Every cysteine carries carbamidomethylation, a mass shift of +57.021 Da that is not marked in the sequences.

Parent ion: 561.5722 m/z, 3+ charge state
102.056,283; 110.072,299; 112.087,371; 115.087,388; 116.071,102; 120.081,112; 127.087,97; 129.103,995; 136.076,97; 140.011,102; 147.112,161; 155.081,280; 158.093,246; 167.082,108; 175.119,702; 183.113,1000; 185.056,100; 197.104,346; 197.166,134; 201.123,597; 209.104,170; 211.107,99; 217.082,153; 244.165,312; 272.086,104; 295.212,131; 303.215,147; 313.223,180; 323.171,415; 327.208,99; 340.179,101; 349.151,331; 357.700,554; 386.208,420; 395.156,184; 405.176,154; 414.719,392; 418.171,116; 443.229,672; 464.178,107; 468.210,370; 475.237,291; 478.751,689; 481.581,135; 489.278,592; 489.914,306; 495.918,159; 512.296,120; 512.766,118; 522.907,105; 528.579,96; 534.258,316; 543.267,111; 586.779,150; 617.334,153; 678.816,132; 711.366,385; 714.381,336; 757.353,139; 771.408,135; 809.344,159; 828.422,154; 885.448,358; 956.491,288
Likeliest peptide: EVS(ph)DSEAGGGPQGERK - very likely, 95%
Error: +0.2 ppm | Share of listed intensity explained: 47% | Backbone bonds with an ion: 11 of 15 | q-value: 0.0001 | Protein match: HIRA-interacting protein 3 (HIRIP3, Q9BW71) | Residues: 368-383 | Taxon: Homo sapiens | Precursor neutral mass: 1681.695 Da | Order not fixed by the main ion series: E1-D4, G13-E14
What each peak is:
129.103: y(1)-H2O
478.751: y(10)^2
443.229: y(9)^2
201.123: a(2)
489.278: y(4)
357.700: y(6)^2
386.208: y(7)^2
414.719: y(8)^2
112.087: Imm-R-NH3
885.448: y(9)
714.381: y(6)
534.258: y(11)-H2O^2
956.491: y(10)
102.056: a(1)
147.112: y(1)
828.422: y(8)
617.334: y(5)
586.779: y(12)^2
303.215: y(2)
771.408: y(7)
678.816: y(14)-H3PO4^2
543.267: y(11)^2
211.107: b(2)-H2O

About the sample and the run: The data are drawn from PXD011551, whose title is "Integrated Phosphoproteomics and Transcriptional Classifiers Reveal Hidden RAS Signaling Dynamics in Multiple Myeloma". The biological material was derived from Homo sapiens. Conditions of this sample: health: multiple myeloma; strain: MM.1S; extract: phosphopeptide enrichment (Fe3+-IMAC). The proteins were cleaved with trypsin. Run on Q Exactive Plus, fragmented with HCD.